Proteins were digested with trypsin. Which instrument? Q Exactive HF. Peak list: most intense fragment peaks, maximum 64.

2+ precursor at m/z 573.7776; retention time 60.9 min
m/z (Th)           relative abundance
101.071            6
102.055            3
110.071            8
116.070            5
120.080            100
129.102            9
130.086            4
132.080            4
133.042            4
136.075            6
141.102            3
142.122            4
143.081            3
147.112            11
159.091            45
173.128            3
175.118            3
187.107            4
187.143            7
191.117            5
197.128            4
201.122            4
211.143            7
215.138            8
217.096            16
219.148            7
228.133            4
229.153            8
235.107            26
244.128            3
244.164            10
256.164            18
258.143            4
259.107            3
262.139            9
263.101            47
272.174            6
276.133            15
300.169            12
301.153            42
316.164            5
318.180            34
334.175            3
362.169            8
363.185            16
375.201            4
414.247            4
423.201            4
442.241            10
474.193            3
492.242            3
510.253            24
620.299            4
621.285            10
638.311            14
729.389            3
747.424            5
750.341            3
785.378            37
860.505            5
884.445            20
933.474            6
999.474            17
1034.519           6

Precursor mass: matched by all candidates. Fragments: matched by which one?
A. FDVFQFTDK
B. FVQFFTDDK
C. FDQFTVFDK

Answer: A
Ion matches (b and y): 10 for A, 4 for B and 5 for C.

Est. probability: 0.99
Peak identities:
mz,ion
147.112,y_1
262.139,y_2
363.185,y_3
510.253,y_4
638.311,y_5
785.378,y_6
884.445,y_7
999.474,y_8
263.101,b_2
362.169,b_3
129.102,y_1-H2O
130.086,y_1-NH3
244.128,y_2-H2O
492.242,y_4-H2O
620.299,y_5-H2O
621.285,y_5-NH3
235.107,a_2
334.175,a_3
276.133,internal FQ
375.201,internal VFQ
423.201,internal FQF
101.071,imm. Q
120.080,imm. F